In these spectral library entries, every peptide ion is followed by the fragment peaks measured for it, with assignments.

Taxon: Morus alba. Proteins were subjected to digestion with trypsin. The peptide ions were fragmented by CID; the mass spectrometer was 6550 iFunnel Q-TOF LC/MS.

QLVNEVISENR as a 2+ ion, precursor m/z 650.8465
70.027 104
72.081 234 imm V
136.078 99
175.119 128 y1
185.168 97
207.111 121
214.118 151 internal-VN
224.136 151 b2-18
242.151 135 b2
244.094 106 internal-NE
286.146 118
289.158 163 y2
342.224 148
348.134 99
418.202 106 y3
440.062 144
456.898 162
488.201 94 y4-17
505.235 468 y4
511.478 169
530.271 118 y9^2
567.274 186 b5-17
591.825 120
601.312 93
612.314 97
618.317 264 y5
620.278 102
629.339 96
638.350 150
641.841 999 p-18^2
641.944 215
666.344 207 b6-17
674.265 105
681.379 99
717.391 260 y6
766.429 99
796.459 119 b7
847.432 92
960.474 300 y8
1059.544 321 y9
Match probability: 99%

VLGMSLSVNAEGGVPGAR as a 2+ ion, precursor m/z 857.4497
72.079 128 imm V
86.095 114 imm L/I
104.049 106
175.121 125 y1
185.168 150 a2
228.130 184
242.148 145
270.172 308
371.177 132
373.221 117
398.236 135
400.227 999 y4
478.247 115
479.224 123
513.743 192
556.306 147
601.332 146 b6
657.353 120 y14^2
672.840 158
673.540 106
673.811 116
742.381 114 y8
749.870 110
751.858 132
762.113 104
809.035 118
813.423 104 y9
821.082 120
848.430 112 p-18^2
848.932 172 p-17^2
865.361 124
883.099 121
927.465 375 y10
928.448 136
973.518 130
1026.524 270 y11
1113.559 247 y12
1226.646 130 y13
1314.678 244 b14
1471.196 105
Match probability: 99%

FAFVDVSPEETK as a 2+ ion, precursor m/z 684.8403
72.080 194 imm V
120.080 999 imm F
123.078 118
147.111 195 y1
167.089 171
169.057 187
191.116 585 a2
219.112 463 b2
219.147 206
239.112 175
247.140 284
286.162 129
353.206 154
366.181 661 b3
420.224 208
440.292 180
456.689 125
465.245 423 b4
483.704 125
484.283 132
490.737 178
504.275 142
575.777 360 y10^2
603.298 244 y5
620.864 179
630.330 204
646.541 126
648.856 170
649.094 121
670.649 168
673.631 215
676.342 123
680.621 254
680.857 133
690.335 291 y6
710.548 146
795.438 198
904.421 826 y8
1003.495 313 y9
1151.564 217
Match probability: 99%

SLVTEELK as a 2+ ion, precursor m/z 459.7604
69.069 37
70.063 51
72.080 193 imm V
86.094 98 imm L/I
147.112 89 y1
157.096 72
157.132 118
160.042 37
172.106 36
173.127 999 a2
185.166 42
201.122 694 b2
204.131 38
213.156 36
231.095 47 internal-TE
236.666 57
255.169 103
260.194 55 y2
300.190 188 b3
304.004 44
356.192 39
359.705 134 y6^2
361.165 45
371.238 57
389.239 53 y3
399.722 51
416.243 48 y7^2
416.738 41
421.328 36
432.221 40
450.755 68 p-18^2
451.732 40
453.259 47
476.246 66
512.771 60
518.279 70 y4
575.636 46
614.284 48
619.331 432 y5
718.398 696 y6
Match probability: 99%